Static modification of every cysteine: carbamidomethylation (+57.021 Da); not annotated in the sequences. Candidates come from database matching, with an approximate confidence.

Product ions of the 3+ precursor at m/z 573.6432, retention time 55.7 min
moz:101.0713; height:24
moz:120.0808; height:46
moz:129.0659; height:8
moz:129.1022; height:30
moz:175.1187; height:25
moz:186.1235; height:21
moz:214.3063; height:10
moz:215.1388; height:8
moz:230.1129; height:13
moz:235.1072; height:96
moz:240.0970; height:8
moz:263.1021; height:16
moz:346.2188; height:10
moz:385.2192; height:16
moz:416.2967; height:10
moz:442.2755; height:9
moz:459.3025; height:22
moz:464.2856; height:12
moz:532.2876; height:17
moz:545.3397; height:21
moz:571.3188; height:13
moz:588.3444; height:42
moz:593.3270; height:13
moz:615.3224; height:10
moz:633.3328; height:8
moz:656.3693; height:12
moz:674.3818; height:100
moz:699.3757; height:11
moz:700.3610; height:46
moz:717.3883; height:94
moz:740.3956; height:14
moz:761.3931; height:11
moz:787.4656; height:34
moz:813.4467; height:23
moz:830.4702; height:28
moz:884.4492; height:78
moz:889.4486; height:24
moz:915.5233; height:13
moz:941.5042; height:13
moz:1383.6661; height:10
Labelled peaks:
  175.1187 y1
  346.2188 y2
  459.3025 y3
  588.3444 y4
  717.3883 y5
  830.4702 y6
  186.1235 b2
  385.2192 b4
  532.2876 b5
  633.3328 b6
  761.3931 b7
  889.4486 b8
  442.2755 y3-NH3
  571.3188 y4-NH3
  699.3757 y5-H2O
  700.3610 y5-NH3
  813.4467 y6-NH3
  941.5042 y7-NH3
  615.3224 b6-H2O
  230.1129 internal-TQ
  101.0713 immonium Q
  120.0808 immonium F
Best candidate: GKQAFTQQIEELK(+43.01)R
Chance of being right: 90%
Mods: carbamylation on K13 | Elemental formula: C74H123N23O24 | Mass error: -2.0 ppm | Intensity explained: 52% | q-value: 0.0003 | Measured neutral mass: 1717.908 Da | Residues the ladder does not order: G1-K2, Q3-A4

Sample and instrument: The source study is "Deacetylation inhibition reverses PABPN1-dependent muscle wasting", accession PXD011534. Sample species: Mus musculus. The sample: genotype: PABPN1 knockdown (shRNA); extract: acetyl-lysine peptide enrichment. The peptides come from proteins digested with trypsin. The instrument used was Q Exactive.